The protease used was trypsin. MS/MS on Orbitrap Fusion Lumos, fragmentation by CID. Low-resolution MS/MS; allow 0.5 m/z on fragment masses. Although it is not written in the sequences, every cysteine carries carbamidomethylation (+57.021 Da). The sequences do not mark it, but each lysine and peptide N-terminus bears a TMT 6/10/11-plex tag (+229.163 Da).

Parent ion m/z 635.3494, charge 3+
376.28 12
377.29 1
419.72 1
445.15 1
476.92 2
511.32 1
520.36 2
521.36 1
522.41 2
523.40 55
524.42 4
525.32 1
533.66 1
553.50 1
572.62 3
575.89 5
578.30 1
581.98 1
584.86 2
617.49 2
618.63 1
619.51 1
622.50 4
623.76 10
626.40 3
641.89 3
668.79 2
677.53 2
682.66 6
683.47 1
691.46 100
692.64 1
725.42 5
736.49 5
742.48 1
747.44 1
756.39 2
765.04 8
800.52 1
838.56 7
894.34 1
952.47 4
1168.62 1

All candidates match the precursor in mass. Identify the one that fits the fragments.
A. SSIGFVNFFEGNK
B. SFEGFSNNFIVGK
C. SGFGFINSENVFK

Answer: C

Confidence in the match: 99%
Peak identities: 691.46 -> b11^2, 523.40 -> y2, 376.28 -> y1, 765.04 -> b12^2, 838.56 -> b6, 725.42 -> b5, 575.89 -> b9-18^2, 736.49 -> y4, 524.42 -> y2 isotope, 622.50 -> y3, 641.89 -> b10^2, 584.86 -> b9^2, 520.36 -> b8^2, 1168.62 -> b9, 377.29 -> y1 isotope